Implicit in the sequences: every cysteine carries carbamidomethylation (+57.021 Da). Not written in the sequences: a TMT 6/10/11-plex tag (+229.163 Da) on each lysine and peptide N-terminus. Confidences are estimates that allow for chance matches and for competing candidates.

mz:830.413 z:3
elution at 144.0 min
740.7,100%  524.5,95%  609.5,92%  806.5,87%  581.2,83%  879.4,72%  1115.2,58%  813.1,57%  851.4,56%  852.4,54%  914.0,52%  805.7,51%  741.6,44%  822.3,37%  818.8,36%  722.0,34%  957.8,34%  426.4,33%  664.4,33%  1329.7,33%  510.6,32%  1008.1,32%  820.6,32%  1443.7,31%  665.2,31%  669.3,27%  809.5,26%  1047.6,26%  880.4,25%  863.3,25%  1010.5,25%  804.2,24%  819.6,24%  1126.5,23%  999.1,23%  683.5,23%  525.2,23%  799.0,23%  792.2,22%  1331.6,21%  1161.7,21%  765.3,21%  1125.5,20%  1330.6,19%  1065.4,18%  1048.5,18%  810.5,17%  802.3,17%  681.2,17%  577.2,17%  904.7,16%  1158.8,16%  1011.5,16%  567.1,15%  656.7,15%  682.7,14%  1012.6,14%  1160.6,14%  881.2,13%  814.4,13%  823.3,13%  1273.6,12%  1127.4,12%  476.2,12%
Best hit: HLEGGQPVIGFDMGGTSTDVSR (99%)
Modified residues: only the fixed ones
Theoretical neutral mass: 2488.2219 Da
Intensity explained: 50%
Cleavages seen: 12 of 21
Taxon: Rattus norvegicus
Termini: one end was not made by the enzyme
Annotated peaks:
740.7,100% [b12(2+)]  524.5,95% [b8(2+)]  609.5,92% [b10(2+) or b3]  806.5,87% [none]  581.2,83% [a3 or b9(2+)]  879.4,72% [y9]  1115.2,58% [none]  813.1,57% [none]  851.4,56% [b6]  852.4,54% [none]  914.0,52% [none]  805.7,51% [b13(2+)]  741.6,44% [none]  822.3,37% [y8]  818.8,36% [none]  722.0,34% [y14(2+)]  957.8,34% [none]  426.4,33% [b6(2+)]  664.4,33% [y6]  1329.7,33% [y13]  510.6,32% [none]  1008.1,32% [none]  820.6,32% [none]  1443.7,31% [none]  665.2,31% [none]  669.3,27% [none]  809.5,26% [none]  1047.6,26% [b8]  880.4,25% [y9 M+1]  863.3,25% [b15(2+)]  1010.5,25% [y10]  804.2,24% [none]  819.6,24% [none]  1126.5,23% [none]  999.1,23% [none]  683.5,23% [none]  525.2,23% [none]  799.0,23% [none]  792.2,22% [none]  1331.6,21% [none]  1161.7,21% [none]  765.3,21% [y7]  1125.5,20% [y11]  1330.6,19% [y13 M+1]  1065.4,18% [b19(2+)]  1048.5,18% [b8 M+1]  810.5,17% [none]  802.3,17% [none]  681.2,17% [none]  577.2,17% [y5]  904.7,16% [b16-H2O(2+)]  1158.8,16% [none]  1011.5,16% [y10 M+1]  567.1,15% [none]  656.7,15% [none]  682.7,14% [b11(2+)]  1012.6,14% [none]  1160.6,14% [b9]  881.2,13% [none]  814.4,13% [none]  823.3,13% [y8 M+1]  1273.6,12% [none]  1127.4,12% [none]  476.2,12% [y4]

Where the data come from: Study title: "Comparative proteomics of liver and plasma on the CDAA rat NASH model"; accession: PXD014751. Source organism: Rattus norvegicus. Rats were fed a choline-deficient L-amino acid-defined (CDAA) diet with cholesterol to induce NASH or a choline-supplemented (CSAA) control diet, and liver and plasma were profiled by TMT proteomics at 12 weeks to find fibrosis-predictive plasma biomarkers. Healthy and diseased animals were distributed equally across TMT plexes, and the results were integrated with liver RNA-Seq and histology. Conditions of this sample: strain: Han Wistar (RjHan:WI); time: 12 weeks on diet; diet: CDAA and CSAA animals mixed in one TMT plex. Protease for the digest: trypsin. Run on Orbitrap Fusion Lumos, fragmented with CID. The fragment scans are low resolution (about ±0.5 m/z).